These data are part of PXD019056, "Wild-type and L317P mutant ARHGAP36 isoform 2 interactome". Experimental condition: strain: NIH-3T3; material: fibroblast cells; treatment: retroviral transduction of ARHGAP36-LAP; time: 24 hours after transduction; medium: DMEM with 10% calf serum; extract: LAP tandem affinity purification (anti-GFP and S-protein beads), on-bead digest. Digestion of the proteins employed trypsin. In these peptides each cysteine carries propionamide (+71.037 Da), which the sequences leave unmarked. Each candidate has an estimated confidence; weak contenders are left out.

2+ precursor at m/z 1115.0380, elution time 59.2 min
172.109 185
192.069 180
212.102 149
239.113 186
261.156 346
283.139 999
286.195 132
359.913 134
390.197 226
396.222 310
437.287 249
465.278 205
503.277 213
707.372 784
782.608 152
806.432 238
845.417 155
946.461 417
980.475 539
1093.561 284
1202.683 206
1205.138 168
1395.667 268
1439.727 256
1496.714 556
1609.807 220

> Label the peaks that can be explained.
283.139 int(PGQ)
707.372 y7
1496.714 y14
980.475 y9
946.461 y18++
261.156 y3
396.222 int(PGQI)
1093.561 y10
1395.667 y13
806.432 y8
390.197 y4
1609.807 y15
503.277 y5

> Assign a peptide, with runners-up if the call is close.
- SSYPGQITGNMICVGFLEGGK | 99%

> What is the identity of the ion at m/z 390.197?
m/z 390.197 is y4: the last 4 residues (EGGK), charge 1+.

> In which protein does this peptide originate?
Trypsin (P00761, Sus scrofa), residues 158 to 178.

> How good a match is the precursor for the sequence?
The computed m/z is 1115.0376; the error is therefore +0.4 ppm.